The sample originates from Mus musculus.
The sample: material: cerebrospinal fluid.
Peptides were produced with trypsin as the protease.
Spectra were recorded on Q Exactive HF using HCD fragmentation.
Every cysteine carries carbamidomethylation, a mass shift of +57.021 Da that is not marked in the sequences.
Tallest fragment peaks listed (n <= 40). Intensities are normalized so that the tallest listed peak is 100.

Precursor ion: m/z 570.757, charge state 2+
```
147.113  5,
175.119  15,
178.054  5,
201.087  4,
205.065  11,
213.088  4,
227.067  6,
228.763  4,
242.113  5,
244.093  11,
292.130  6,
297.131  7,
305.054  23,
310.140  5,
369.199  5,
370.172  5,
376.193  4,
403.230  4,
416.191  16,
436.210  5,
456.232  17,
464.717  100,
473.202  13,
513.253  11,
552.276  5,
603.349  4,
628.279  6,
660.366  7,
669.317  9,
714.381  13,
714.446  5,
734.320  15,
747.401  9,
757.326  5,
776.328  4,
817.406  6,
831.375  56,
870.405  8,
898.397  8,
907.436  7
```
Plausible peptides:
1. (-17.03)-QTPPYDSGHR (confidence 99%)
Mods: cyclisation to pyroglutamate on the N-terminus; Calculated monoisotopic mass: 1139.4996 Da; Share of listed intensity explained: 55%; Protein: Extracellular serine/threonine protein kinase FAM20C (Fam20c, Q5MJS3); Protein positions: 426-435; Organism: Mus musculus; Neutral mass: 1139.499 Da; Order not fixed by the main ion series: Q1-T2, Y5-D6, G8-H9
Interpreted peaks:
- y1, 175.12
- b2, 213.09
- b3-H2O, 292.13
- b3, 310.14
- y3, 369.20
- y7++, 416.19
- y4, 456.23
- y8++, 464.72
- int. PPYD, 473.20
- y6, 734.32
- y7, 831.38